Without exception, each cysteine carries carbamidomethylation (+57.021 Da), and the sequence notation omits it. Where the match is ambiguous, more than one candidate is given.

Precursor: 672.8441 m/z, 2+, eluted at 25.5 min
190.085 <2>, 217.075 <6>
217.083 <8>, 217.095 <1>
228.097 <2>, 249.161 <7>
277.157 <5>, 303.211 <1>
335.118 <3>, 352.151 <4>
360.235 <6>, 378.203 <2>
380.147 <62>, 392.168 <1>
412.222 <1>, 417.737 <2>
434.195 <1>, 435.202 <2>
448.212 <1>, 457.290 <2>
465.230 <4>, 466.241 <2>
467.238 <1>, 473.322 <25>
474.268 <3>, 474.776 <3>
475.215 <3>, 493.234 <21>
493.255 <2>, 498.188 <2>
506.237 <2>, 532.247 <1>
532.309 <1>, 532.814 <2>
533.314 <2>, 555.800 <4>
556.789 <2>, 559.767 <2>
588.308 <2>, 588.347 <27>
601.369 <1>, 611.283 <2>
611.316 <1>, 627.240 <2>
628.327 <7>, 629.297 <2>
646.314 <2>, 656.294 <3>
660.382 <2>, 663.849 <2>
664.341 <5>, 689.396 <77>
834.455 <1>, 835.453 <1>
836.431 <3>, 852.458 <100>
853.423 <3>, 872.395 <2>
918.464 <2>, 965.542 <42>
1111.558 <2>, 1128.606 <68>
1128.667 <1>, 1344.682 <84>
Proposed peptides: {"SEYLYTDLGKR": 0.99}
Mods: none | Formula: C60H93N15O20 | Monoisotopic mass: 1343.6721 Da | Mass error: +1.1 ppm | Bonds covered: 8 of 10 | From protein: Omp31-1, outer membrane protein, 31 kDa (omp31-1, F8WJS1) | Protein's organism: Brucella abortus | Order not shown by the fragments: S1-E2, K10-R11
Ions assigned: y7 (852.458) | p (1344.682) | y6 (689.396) | y9 (1128.606) | b3 (380.147) | y8 (965.542) | y5 (588.347) | y4 (473.322) | b4 (493.234) | b2 (217.083) | internal YL-CO (249.161) | y3 (360.235) | internal YL (277.157) | y9-H2O^2+ (555.800) | a3 (352.151) | b5 (656.294) | b4-H2O (475.215) | y8-H2O^2+ (474.268) | internal LYT (378.203) | y2 (303.211) | y7-H2O M+1 (835.453) | y7-H2O (834.455)

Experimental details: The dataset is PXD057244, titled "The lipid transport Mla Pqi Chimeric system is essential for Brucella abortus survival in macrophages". The analysed material came from Brucella abortus. Cells lysed with DDM buffer and sonicated; avidin blocking; MpcA-StrepTag affinity purification on MagStrep XT beads; FASP tryptic digestion; LC-MS/MS on a timsTOF Pro. Peptides were generated by digestion with trypsin. Acquired on timsTOF Pro.